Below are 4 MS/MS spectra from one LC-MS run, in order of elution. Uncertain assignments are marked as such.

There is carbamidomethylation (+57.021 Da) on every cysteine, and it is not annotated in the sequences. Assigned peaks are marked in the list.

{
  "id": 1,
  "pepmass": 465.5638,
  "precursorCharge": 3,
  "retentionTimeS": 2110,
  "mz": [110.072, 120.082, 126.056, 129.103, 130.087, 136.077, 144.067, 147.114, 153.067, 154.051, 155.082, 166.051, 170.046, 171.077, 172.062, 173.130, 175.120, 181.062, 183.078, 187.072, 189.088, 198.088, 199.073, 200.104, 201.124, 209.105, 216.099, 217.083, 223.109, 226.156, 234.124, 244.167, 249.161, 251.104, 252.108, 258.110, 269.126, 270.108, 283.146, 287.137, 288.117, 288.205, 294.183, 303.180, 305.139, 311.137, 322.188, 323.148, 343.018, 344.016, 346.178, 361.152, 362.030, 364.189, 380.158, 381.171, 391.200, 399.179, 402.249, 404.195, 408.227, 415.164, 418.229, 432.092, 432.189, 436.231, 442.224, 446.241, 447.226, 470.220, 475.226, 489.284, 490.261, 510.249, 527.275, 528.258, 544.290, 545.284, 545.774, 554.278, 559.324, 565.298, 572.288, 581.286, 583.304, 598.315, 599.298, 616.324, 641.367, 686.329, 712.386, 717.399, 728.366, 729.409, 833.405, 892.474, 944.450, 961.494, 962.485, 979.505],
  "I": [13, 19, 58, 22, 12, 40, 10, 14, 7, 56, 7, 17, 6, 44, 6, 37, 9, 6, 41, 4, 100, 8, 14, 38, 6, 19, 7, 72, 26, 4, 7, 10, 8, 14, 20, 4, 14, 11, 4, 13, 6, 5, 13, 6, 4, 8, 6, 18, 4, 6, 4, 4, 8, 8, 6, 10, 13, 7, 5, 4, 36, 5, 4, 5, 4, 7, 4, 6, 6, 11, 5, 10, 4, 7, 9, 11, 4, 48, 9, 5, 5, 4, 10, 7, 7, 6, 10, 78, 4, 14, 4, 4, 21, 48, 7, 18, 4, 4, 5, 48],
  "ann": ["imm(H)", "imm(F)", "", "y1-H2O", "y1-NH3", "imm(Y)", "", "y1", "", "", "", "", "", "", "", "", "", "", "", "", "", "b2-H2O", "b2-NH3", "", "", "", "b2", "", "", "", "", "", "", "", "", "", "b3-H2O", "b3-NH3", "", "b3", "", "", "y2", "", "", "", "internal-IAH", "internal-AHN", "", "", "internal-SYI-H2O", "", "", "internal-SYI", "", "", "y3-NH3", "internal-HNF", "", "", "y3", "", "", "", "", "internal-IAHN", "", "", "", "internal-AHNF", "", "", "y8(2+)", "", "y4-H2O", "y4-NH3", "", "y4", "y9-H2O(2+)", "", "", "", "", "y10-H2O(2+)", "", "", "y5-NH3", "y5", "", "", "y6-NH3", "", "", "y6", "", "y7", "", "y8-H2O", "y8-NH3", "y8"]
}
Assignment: SQAQ[Deamidated]SYIAHNFK
Certainty: 80%
Could also be: SQ[Deamidated]AQSYIAHNFK (confidence 15%)
Same sequence; the site is what is uncertain.
From protein: Kelch repeat and BTB domain-containing protein 7 (KBTBD7, Q8WVZ9)
Neutral mass: 1393.670 Da

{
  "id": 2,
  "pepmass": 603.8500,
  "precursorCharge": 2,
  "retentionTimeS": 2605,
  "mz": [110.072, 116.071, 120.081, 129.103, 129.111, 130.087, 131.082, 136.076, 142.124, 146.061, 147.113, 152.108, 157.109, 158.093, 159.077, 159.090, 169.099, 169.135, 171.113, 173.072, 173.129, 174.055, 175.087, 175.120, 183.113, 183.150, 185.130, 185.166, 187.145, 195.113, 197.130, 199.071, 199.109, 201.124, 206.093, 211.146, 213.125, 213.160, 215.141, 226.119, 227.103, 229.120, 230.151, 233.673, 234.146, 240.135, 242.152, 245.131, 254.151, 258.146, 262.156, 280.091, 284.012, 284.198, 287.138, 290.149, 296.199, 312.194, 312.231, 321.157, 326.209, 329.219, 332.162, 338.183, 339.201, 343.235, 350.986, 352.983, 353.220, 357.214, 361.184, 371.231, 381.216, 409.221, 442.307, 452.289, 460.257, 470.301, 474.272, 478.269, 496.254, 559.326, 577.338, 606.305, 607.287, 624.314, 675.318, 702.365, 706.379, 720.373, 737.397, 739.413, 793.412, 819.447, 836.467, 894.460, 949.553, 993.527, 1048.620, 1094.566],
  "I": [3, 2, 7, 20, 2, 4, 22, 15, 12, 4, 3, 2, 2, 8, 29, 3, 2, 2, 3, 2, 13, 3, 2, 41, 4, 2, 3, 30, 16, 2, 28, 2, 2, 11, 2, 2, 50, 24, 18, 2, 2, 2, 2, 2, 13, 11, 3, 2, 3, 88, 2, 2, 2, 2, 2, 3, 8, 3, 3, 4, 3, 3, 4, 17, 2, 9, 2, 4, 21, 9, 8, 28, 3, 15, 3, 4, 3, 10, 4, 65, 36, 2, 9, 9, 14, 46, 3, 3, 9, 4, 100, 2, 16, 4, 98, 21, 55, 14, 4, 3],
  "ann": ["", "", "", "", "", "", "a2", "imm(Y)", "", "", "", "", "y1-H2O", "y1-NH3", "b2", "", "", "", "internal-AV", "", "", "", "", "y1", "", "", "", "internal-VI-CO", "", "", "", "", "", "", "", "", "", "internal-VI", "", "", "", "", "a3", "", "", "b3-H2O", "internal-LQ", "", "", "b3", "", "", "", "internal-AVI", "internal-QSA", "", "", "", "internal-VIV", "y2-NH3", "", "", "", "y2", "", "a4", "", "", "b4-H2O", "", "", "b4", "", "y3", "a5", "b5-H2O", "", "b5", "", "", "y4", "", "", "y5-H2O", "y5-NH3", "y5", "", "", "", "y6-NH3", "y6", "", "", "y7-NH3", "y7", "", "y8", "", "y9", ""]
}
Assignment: SAVIVLQSAYR
Certainty: 99%
Calculated monoisotopic mass: 1205.6768 Da
Intensity explained: 62%
From protein: Abnormal spindle-like microcephaly-associated protein (ASPM, Q8IZT6)
Neutral mass: 1205.685 Da

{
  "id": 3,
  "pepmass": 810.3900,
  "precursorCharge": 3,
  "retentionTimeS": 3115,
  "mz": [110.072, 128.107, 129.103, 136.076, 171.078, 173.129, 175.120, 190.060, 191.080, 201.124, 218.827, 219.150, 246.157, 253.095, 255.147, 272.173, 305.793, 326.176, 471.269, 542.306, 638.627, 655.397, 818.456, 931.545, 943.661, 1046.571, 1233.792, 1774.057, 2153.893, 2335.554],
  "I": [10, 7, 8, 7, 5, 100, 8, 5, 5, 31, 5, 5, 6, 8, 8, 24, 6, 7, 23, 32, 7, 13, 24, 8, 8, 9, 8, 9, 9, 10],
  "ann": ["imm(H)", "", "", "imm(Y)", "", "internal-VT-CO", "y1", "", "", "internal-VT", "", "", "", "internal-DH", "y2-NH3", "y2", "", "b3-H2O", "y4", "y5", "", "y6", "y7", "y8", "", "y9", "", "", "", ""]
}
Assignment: [Acetyl]-TVTSSAVCVSPDHDIYLAAQPR
Certainty: 90%
Calculated monoisotopic mass: 2428.1693 Da
Intensity explained: 75%
From protein: Kelch repeat and BTB domain-containing protein 7 (KBTBD7, Q8WVZ9)
Neutral mass: 2428.148 Da

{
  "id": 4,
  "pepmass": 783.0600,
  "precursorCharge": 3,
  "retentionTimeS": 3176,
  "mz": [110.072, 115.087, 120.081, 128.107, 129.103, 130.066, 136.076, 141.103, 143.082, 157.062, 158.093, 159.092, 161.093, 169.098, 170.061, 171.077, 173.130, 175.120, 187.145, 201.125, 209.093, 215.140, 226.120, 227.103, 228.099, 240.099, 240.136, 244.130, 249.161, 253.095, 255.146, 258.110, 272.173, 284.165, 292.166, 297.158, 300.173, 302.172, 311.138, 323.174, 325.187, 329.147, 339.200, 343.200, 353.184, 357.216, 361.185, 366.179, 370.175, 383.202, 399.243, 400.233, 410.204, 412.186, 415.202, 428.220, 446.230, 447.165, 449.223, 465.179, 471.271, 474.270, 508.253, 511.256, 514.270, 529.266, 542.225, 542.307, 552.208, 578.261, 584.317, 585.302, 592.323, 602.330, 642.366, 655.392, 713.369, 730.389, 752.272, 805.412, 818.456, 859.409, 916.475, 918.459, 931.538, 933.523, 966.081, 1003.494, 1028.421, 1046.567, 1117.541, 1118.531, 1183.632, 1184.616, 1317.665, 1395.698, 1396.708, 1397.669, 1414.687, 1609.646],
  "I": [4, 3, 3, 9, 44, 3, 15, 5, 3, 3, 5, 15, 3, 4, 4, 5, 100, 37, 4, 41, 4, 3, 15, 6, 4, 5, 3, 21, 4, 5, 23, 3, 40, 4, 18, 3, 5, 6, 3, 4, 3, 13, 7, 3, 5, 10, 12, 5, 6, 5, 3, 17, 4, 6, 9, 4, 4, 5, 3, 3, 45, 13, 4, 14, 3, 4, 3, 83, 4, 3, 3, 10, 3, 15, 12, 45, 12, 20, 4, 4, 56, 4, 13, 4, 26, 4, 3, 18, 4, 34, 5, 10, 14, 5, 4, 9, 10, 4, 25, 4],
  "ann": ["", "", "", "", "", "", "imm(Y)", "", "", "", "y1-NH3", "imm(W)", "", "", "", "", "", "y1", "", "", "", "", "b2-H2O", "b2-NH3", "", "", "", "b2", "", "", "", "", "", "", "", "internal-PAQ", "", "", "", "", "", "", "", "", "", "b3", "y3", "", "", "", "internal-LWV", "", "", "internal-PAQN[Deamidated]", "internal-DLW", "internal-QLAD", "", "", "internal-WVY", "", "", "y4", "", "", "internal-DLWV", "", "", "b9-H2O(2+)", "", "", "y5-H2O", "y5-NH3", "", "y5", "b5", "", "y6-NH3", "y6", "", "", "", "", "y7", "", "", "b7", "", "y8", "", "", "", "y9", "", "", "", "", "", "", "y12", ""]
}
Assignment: KDLWVYKPAQN[Deamidated]SWQQLADR
Certainty: 65%
Could also be: KDLWVYKPAQ[Deamidated]NSWQQLADR (confidence 20%)
Same sequence; the site is what is uncertain.
From protein: Kelch repeat and BTB domain-containing protein 7 (KBTBD7, Q8WVZ9)
Neutral mass: 2346.158 Da

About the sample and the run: Taxonomy: Homo sapiens. Cleavage enzyme: trypsin. Fragmented using HCD.